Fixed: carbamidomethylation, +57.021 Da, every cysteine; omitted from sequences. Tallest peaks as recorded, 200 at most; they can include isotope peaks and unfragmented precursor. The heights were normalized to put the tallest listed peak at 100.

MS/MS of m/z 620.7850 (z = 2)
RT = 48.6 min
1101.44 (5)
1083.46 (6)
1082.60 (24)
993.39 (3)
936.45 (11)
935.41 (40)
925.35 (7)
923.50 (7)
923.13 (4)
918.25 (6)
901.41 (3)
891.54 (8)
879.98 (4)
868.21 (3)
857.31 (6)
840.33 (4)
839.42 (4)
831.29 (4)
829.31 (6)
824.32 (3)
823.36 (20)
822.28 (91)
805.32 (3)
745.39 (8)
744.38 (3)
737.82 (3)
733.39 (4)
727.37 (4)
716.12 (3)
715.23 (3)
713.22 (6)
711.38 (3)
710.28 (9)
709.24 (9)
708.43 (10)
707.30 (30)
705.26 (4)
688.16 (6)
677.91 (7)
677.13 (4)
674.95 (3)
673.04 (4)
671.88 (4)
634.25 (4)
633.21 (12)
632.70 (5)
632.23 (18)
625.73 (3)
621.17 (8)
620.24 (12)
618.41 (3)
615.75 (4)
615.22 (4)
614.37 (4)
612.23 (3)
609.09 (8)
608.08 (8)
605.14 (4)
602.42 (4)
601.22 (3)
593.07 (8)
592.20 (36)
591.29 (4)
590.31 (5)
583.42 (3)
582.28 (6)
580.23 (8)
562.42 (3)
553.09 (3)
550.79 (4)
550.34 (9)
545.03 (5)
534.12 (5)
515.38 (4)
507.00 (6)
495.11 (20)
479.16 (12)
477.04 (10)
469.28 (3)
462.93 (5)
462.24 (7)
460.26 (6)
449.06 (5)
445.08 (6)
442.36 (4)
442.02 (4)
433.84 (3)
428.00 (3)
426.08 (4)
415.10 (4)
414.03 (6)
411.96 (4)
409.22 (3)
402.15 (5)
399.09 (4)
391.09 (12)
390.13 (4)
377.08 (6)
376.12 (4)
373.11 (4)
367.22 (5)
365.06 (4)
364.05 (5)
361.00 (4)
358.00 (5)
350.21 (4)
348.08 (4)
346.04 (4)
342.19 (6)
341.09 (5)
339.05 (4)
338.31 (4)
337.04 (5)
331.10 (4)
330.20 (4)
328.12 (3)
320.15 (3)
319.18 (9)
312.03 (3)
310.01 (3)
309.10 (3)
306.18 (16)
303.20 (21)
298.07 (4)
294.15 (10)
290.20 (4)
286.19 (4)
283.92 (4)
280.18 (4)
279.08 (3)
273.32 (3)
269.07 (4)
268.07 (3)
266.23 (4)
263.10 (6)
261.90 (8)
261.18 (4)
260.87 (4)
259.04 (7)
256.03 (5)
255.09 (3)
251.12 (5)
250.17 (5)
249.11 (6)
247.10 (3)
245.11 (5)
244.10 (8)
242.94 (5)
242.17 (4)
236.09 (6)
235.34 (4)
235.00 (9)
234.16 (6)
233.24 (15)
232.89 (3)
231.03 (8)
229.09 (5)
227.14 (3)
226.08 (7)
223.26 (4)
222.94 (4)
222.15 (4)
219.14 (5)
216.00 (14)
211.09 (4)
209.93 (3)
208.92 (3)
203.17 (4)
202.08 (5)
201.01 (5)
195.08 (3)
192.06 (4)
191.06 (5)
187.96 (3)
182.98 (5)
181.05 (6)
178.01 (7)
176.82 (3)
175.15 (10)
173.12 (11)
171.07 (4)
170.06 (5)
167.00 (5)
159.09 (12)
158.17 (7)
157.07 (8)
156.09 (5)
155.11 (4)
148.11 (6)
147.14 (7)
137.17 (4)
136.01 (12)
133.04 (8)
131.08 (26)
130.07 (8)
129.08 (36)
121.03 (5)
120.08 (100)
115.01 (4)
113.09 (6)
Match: SAFIDDLCGSR [high, 99%]
Mods: only the fixed ones
Theoretical neutral mass: 1239.5554 Da
Precursor error: +0.0 ppm
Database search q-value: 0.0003
Precursor neutral mass: 1239.555 Da
Fragment matches:
120.08 → immonium F
131.08 → a2
159.09 → b2
175.15 → y1
244.10 → y2-18
306.18 → b3
319.18 → y3
479.16 → y4
592.20 → y5
593.07 → y5 iso1
707.30 → y6
708.43 → y6 iso1
744.38 → b7-18
822.28 → y7
823.36 → y7 iso1
935.41 → y8
936.45 → y8 iso1
1082.60 → y9
1083.46 → y9 iso1

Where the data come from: Digestion enzyme: trypsin. Fragmentation by HCD. Fragment masses are of low resolution, good to about 0.5 m/z.